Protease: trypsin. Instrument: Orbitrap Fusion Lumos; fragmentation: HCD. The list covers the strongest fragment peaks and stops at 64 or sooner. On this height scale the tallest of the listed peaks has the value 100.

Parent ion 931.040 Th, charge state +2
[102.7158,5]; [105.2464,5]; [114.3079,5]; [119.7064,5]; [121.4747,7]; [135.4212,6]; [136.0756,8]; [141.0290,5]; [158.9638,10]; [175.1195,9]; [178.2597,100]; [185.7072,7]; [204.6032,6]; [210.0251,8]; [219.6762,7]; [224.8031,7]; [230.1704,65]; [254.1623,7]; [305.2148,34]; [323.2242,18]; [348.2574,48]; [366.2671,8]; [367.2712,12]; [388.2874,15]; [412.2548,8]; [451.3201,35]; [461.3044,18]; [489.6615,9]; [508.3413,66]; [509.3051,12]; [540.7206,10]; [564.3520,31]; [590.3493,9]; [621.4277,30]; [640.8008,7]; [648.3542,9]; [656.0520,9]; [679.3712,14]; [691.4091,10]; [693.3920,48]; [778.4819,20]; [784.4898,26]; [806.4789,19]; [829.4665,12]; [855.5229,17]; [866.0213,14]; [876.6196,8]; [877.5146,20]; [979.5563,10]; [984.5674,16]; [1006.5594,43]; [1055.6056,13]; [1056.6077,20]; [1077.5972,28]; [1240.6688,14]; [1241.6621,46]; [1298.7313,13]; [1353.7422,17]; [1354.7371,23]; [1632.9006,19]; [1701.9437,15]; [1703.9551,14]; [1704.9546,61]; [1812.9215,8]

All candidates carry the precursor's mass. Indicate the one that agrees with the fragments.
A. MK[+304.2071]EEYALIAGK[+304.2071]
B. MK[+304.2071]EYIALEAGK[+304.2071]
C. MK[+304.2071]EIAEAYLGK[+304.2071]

Answer: C

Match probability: 0.99
Peak assignments:
- y1, 451.3201
- y2, 508.3413
- y3, 621.4277
- y4, 784.4898
- y5, 855.5229
- y6, 984.5674
- y7, 1055.6056
- b2, 564.3520
- b3, 693.3920
- b4, 806.4789
- b5, 877.5146
- b6, 1006.5594
- b7, 1077.5972
- b8, 1240.6688
- b9, 1353.7422
- a4, 778.4819
- immonium Y, 136.0756
- cleaved tag, 305.2148
- b9+i, 1354.7371